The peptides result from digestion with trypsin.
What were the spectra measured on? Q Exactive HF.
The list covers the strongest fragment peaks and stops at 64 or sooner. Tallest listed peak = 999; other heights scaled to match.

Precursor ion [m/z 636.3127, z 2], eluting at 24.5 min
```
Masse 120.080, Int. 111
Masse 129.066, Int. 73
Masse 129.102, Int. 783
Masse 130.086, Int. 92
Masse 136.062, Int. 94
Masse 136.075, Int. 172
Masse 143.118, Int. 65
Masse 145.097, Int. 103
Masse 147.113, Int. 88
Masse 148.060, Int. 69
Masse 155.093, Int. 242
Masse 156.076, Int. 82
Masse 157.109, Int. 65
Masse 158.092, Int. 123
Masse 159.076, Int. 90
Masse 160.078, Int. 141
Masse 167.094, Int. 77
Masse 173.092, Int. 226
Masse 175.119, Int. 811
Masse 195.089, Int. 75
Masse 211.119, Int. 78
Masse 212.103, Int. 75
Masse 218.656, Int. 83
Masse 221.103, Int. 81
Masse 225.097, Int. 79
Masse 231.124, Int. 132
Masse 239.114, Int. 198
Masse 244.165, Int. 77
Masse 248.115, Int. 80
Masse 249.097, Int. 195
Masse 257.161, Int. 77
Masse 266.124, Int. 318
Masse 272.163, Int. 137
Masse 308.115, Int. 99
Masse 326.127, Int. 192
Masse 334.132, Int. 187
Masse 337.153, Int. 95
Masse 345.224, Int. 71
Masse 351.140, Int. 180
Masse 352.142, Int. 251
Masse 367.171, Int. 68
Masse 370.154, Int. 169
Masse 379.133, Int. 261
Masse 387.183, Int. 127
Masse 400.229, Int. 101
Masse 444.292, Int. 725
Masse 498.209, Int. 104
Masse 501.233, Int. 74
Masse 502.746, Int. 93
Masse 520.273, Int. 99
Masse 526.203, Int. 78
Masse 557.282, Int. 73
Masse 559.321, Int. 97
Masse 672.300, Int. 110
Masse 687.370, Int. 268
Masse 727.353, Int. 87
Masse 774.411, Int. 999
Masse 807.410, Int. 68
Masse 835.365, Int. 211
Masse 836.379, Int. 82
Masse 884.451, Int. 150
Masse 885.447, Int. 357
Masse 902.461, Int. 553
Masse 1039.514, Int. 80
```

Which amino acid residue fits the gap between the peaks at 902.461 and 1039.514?
A gap of 137.053 fits histidine (H), residue mass 137.059.

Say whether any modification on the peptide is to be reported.
Nope.

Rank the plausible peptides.
MTHQSGADVAVR
Match confidence: 99%

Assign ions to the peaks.
y1 175.119, y3 345.224, y4 444.292, y5 559.321, y7 687.370, y8 774.411, y9 902.461, y10 1039.514, y10^2 520.273, b3 370.154, b4 498.209, y1-18 157.109, y1-17 158.092, y2-17 257.161, y9-18 884.451, y9-17 885.447, b3-18 352.142, int. GA 129.066, int. TH-28 211.119, int. TH-18 221.103, int. TH 239.114, int. HQ 266.124, int. THQ 367.171

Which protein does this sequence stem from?
Glutaminase GtaA (ALT_2056, A0AAN6BLF8, Aspergillus lentulus), residues 219 to 230 (not unique: other genes encoding it, 1).